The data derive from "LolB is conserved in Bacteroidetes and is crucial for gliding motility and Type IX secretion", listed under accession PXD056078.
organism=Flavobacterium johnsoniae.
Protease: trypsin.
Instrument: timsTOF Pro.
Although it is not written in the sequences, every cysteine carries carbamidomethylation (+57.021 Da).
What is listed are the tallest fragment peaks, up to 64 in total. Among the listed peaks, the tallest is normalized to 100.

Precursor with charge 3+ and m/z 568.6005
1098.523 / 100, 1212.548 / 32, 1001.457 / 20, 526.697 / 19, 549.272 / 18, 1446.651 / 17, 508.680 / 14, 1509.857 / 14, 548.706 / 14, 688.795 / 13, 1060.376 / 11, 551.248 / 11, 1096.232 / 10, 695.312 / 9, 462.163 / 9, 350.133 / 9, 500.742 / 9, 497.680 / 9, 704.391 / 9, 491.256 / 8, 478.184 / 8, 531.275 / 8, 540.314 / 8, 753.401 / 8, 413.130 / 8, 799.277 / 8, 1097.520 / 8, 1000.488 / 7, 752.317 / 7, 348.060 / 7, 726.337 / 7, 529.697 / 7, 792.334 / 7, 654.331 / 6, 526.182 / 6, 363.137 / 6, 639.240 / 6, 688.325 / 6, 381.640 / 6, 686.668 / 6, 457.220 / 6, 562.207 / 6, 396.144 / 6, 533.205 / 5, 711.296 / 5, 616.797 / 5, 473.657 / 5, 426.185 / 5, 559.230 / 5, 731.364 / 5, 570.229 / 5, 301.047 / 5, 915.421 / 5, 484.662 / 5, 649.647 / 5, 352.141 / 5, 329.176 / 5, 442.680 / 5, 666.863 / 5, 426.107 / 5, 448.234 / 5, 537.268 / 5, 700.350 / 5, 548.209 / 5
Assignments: 654.33 is y5; 753.40 is y6; 457.22 is y7++; 500.74 is y8++; 1097.52 is y9; 549.27 is y9++; 1212.55 is y10; 1446.65 is y12; 329.18 is b4
First choice: TGVAYDPSCVDHQVR
ID confidence: 99%
PTMs: only the fixed ones | Elemental formula: C71H110N22O25S | Calculated mass: 1702.7733 Da | Error: +3.7 ppm | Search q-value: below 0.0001 | Order taken from the database: T1-V3, D11-R15